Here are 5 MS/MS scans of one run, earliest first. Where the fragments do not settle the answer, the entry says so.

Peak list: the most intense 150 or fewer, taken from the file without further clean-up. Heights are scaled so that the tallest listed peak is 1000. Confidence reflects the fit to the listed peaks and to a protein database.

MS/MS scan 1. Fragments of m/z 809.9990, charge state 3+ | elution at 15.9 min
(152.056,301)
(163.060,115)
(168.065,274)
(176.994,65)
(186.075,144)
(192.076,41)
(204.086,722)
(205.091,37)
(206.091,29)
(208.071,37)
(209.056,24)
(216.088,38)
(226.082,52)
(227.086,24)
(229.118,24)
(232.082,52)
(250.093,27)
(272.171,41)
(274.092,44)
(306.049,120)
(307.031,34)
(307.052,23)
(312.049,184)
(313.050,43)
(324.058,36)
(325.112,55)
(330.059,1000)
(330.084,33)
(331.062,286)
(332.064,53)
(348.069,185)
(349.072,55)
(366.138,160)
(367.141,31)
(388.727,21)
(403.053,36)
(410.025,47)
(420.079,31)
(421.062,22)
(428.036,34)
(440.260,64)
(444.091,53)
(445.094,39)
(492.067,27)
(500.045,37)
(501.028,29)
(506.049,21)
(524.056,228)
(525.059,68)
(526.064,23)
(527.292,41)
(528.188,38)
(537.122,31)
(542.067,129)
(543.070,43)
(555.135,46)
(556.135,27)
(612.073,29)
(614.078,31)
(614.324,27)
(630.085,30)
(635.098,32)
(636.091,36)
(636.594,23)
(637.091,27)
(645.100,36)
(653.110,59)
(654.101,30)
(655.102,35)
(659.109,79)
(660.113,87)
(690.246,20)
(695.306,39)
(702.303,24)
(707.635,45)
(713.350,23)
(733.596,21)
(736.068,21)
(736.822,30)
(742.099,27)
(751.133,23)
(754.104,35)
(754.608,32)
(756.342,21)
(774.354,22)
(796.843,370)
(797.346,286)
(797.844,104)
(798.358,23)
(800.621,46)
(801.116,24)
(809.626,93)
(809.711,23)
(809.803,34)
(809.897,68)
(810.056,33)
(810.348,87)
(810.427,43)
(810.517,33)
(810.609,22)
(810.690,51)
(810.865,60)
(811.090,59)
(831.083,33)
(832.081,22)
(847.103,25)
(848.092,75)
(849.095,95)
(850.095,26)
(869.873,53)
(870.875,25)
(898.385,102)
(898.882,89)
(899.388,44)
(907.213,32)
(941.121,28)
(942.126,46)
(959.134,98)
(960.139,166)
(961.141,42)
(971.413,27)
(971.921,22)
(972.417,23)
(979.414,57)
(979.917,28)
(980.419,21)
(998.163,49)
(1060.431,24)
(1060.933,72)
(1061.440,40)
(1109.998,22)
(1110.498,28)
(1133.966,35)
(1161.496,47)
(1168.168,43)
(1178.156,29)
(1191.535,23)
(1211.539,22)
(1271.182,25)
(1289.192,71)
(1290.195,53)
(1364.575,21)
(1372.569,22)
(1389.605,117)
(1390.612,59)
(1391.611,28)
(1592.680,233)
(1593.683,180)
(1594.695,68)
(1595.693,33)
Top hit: VESGEN(+1038.38)C(+57.02)SSPAPR (0.90)
Matched intensity: 35%
Marked peaks: 272.171 [y2], 440.260 [y4], 527.292 [y5], 614.324 [y6], 774.354 [y7], 1161.496 [y11], 229.118 [b2], 756.342 [y7-H2O], 168.065 [oxonium HexNAc-2H2O], 186.075 [oxonium HexNAc-H2O], 204.086 [oxonium HexNAc], 366.138 [oxonium HexHexNAc], 528.188 [oxonium Hex2HexNAc], 695.306 [Y0(2+)], 796.843 [Y1(2+)], 869.873 [Y1+Fuc(2+)], 898.385 [Y2(2+)], 971.413 [Y2+Fuc(2+)], 979.414 [Y3(2+)], 1060.431 [Y4(2+)], 1389.605 [Y0], 1592.680 [Y1], 205.091 [oxonium HexNAc isotope], 367.141 [oxonium HexHexNAc isotope], 797.346 [Y1(2+) isotope], 797.844 [Y1(2+) 2nd isotope], 898.882 [Y2(2+) isotope], 899.388 [Y2(2+) 2nd isotope], 971.921 [Y2+Fuc(2+) isotope], 972.417 [Y2+Fuc(2+) 2nd isotope], 979.917 [Y3(2+) isotope], 980.419 [Y3(2+) 2nd isotope], 1390.612 [Y0 isotope], 1391.611 [Y0 2nd isotope], 1593.683 [Y1 isotope], 1594.695 [Y1 2nd isotope], 1595.693 [Y1 3rd isotope]

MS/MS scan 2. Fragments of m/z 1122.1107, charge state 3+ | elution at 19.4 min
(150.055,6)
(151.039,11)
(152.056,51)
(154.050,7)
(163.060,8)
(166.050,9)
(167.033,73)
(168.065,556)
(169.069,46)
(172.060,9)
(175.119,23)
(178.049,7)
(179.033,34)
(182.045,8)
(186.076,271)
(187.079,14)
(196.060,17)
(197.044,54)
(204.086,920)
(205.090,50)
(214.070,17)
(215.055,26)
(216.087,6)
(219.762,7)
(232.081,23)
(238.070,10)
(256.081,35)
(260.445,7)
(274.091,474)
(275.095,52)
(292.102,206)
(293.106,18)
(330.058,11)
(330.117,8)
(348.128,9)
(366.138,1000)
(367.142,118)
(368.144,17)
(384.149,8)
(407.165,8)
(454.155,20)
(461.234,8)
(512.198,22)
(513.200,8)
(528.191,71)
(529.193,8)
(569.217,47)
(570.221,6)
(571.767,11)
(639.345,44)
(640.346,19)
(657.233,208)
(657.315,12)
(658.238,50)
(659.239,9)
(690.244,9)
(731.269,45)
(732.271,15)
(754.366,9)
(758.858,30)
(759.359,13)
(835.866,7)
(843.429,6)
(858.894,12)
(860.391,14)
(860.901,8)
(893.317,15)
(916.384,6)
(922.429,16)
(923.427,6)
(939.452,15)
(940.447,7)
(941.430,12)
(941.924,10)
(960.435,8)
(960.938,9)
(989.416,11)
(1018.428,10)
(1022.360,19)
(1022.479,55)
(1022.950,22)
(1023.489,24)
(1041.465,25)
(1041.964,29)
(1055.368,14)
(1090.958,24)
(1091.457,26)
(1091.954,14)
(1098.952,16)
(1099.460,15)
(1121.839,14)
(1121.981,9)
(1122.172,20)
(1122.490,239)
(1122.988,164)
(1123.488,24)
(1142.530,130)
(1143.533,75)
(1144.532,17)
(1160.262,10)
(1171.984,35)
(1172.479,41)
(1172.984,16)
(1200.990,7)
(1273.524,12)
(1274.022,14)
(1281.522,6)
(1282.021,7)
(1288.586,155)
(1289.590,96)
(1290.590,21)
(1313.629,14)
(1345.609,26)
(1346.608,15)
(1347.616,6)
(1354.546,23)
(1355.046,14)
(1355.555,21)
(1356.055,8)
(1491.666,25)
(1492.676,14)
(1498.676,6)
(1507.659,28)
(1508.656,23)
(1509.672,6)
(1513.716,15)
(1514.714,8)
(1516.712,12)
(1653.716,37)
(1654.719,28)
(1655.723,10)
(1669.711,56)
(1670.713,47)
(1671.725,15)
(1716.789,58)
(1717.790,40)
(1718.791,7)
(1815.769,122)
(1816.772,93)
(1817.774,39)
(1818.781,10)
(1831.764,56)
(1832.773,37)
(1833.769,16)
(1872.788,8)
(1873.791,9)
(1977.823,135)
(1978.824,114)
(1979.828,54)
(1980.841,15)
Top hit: AN(+2424.87)DTSYIR (0.90)
Matched intensity: 66%
Marked peaks: 175.119 [y1], 639.345 [y5], 168.065 [oxonium HexNAc-2H2O], 186.076 [oxonium HexNAc-H2O], 204.086 [oxonium HexNAc], 274.091 [oxonium NeuAc-H2O], 292.102 [oxonium NeuAc], 366.138 [oxonium HexHexNAc], 512.198 [oxonium HexHexNAcFuc], 528.191 [oxonium Hex2HexNAc], 571.767 [Y1(2+)], 657.233 [oxonium HexHexNAcNeuAc], 939.452 [Y0], 1142.530 [Y1], 1288.586 [Y1+Fuc], 1345.609 [Y2], 1491.666 [Y2+Fuc], 1507.659 [Y3], 1669.711 [Y4], 1831.764 [Y5], 169.069 [oxonium HexNAc-2H2O isotope], 187.079 [oxonium HexNAc-H2O isotope], 205.090 [oxonium HexNAc isotope], 275.095 [oxonium NeuAc-H2O isotope], 293.106 [oxonium NeuAc isotope], 367.142 [oxonium HexHexNAc isotope], 368.144 [oxonium HexHexNAc 2nd isotope], 513.200 [oxonium HexHexNAcFuc isotope], 529.193 [oxonium Hex2HexNAc isotope], 640.346 [y5 isotope], 658.238 [oxonium HexHexNAcNeuAc isotope], 659.239 [oxonium HexHexNAcNeuAc 2nd isotope], 940.447 [Y0 isotope], 1143.533 [Y1 isotope], 1144.532 [Y1 2nd isotope], 1289.590 [Y1+Fuc isotope], 1290.590 [Y1+Fuc 2nd isotope], 1346.608 [Y2 isotope], 1347.616 [Y2 2nd isotope], 1492.676 [Y2+Fuc isotope], 1508.656 [Y3 isotope], 1509.672 [Y3 2nd isotope], 1670.713 [Y4 isotope], 1671.725 [Y4 2nd isotope], 1832.773 [Y5 isotope], 1833.769 [Y5 2nd isotope]

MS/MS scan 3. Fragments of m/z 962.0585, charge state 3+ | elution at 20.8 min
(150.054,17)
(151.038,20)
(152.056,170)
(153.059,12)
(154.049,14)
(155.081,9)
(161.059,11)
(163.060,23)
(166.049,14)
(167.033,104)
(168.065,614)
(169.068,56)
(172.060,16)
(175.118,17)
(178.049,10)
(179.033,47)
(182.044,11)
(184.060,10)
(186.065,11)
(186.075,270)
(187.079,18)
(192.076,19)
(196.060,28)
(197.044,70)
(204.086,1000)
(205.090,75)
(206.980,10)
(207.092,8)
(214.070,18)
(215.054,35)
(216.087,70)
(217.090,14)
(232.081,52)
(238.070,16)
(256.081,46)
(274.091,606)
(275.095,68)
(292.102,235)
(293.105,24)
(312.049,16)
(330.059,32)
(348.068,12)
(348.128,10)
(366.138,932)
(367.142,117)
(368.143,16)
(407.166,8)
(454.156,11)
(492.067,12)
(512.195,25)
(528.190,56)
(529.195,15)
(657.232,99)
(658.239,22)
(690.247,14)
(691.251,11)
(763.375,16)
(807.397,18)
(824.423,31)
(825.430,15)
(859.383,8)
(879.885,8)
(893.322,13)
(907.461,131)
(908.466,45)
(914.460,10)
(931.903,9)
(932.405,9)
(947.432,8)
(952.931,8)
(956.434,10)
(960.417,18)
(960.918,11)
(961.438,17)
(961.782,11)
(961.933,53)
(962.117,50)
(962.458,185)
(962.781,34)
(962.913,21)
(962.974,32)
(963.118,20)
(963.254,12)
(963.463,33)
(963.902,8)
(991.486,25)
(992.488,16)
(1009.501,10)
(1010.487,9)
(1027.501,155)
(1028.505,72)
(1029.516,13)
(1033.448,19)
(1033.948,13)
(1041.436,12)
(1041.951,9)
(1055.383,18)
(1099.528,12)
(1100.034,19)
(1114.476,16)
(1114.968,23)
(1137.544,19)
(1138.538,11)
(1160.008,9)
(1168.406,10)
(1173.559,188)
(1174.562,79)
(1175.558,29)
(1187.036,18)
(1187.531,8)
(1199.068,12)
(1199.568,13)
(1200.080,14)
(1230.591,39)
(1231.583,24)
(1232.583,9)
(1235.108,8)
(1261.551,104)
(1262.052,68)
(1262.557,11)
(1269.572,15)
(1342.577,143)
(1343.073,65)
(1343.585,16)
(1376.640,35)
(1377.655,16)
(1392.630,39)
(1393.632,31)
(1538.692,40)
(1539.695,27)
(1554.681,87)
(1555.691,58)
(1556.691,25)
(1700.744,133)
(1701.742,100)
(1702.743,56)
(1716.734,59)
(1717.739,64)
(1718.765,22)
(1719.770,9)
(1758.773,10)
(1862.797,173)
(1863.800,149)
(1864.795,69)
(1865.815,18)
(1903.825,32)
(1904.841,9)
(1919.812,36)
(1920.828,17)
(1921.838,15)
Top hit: no peptide assigned

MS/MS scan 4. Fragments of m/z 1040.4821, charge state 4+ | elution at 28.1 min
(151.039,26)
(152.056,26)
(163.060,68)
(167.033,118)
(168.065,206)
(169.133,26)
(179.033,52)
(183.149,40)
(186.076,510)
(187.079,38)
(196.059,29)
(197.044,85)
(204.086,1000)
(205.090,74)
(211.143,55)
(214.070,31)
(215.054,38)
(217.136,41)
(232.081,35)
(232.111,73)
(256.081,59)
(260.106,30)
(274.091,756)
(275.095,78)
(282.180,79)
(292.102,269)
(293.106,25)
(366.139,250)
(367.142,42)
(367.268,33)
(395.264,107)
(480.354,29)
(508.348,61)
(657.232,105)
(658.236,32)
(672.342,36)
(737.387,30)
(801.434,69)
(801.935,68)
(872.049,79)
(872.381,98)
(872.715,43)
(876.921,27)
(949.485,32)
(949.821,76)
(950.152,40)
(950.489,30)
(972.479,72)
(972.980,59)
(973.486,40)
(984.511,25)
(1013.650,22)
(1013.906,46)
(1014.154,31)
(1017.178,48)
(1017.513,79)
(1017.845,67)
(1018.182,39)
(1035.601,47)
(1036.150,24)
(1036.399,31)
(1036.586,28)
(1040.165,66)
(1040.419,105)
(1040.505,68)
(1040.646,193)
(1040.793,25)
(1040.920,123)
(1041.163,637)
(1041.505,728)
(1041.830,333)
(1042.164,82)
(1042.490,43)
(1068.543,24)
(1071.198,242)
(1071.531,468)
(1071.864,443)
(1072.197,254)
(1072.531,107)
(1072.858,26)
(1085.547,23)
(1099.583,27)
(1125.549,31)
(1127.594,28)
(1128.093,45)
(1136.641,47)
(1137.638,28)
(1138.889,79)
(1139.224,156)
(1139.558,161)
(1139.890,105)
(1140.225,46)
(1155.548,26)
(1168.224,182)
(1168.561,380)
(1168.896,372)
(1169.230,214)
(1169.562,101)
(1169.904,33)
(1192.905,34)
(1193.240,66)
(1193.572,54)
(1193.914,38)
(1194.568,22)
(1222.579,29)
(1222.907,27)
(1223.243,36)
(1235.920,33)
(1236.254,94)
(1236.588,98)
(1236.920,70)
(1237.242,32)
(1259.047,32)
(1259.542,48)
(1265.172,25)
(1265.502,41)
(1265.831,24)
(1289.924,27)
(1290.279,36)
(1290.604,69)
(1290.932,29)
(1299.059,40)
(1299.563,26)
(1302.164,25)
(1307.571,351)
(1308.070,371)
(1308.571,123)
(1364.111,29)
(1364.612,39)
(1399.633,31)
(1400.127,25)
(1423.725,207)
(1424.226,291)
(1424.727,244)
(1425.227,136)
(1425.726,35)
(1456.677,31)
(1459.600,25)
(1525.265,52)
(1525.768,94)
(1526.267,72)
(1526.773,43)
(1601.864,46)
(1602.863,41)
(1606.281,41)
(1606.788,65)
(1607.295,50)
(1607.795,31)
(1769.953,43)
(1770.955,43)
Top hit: none found

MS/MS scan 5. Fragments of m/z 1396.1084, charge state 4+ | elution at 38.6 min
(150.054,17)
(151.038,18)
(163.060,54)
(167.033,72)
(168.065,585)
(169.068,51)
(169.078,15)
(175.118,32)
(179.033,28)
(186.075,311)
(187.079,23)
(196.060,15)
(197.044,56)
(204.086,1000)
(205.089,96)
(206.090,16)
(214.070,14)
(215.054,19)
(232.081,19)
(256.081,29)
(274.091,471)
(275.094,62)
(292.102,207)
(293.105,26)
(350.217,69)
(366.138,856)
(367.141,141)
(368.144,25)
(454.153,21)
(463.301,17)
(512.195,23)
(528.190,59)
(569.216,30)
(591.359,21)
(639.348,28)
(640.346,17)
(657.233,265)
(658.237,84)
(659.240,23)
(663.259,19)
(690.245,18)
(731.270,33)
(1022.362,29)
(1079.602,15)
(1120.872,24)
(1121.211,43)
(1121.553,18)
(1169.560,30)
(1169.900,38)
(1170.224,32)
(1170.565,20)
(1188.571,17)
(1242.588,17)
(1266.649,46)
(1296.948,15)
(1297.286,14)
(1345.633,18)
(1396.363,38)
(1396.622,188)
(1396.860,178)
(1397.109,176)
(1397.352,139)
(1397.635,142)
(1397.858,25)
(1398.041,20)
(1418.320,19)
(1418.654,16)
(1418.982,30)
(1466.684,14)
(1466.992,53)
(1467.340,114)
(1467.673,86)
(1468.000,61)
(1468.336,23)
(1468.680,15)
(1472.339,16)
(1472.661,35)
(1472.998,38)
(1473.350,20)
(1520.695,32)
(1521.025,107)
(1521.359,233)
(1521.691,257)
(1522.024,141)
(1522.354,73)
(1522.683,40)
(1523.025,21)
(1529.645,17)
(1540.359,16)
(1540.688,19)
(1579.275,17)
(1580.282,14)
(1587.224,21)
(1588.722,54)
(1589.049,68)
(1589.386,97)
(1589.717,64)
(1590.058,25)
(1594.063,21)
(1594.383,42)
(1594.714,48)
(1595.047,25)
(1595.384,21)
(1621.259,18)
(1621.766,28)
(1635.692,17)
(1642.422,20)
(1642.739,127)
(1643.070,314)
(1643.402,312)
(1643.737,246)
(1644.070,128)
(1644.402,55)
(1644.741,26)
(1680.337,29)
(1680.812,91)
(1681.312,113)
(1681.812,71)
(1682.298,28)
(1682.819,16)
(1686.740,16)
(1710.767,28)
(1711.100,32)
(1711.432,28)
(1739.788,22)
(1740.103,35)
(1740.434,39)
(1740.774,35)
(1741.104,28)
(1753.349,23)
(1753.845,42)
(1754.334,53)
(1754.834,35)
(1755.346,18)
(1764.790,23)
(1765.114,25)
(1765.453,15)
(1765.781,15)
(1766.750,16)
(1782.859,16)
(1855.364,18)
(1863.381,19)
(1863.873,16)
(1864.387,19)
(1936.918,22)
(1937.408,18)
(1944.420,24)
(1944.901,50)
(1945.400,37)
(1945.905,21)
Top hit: VIHLQFNNIASITDDTFC(+57.02)KAN(+2424.87)DTSYIR (0.90)
Matched intensity: 44%
Marked peaks: 175.118 [y1], 639.348 [y5], 350.217 [b3], 463.301 [b4], 591.359 [b5], 1079.602 [b9], 168.065 [oxonium HexNAc-2H2O], 186.075 [oxonium HexNAc-H2O], 204.086 [oxonium HexNAc], 274.091 [oxonium NeuAc-H2O], 292.102 [oxonium NeuAc], 366.138 [oxonium HexHexNAc], 512.195 [oxonium HexHexNAcFuc], 528.190 [oxonium Hex2HexNAc], 657.233 [oxonium HexHexNAcNeuAc], 1753.349 [Y1+Fuc(2+)], 169.068 [oxonium HexNAc-2H2O isotope], 187.079 [oxonium HexNAc-H2O isotope], 205.089 [oxonium HexNAc isotope], 206.090 [oxonium HexNAc 2nd isotope], 275.094 [oxonium NeuAc-H2O isotope], 293.105 [oxonium NeuAc isotope], 367.141 [oxonium HexHexNAc isotope], 368.144 [oxonium HexHexNAc 2nd isotope], 640.346 [y5 isotope], 658.237 [oxonium HexHexNAcNeuAc isotope], 659.240 [oxonium HexHexNAcNeuAc 2nd isotope], 1753.845 [Y1+Fuc(2+) isotope], 1754.334 [Y1+Fuc(2+) 2nd isotope], 1754.834 [Y1+Fuc(2+) 3rd isotope]

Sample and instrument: Proteins were digested with trypsin. Method used for fragmentation: HCD.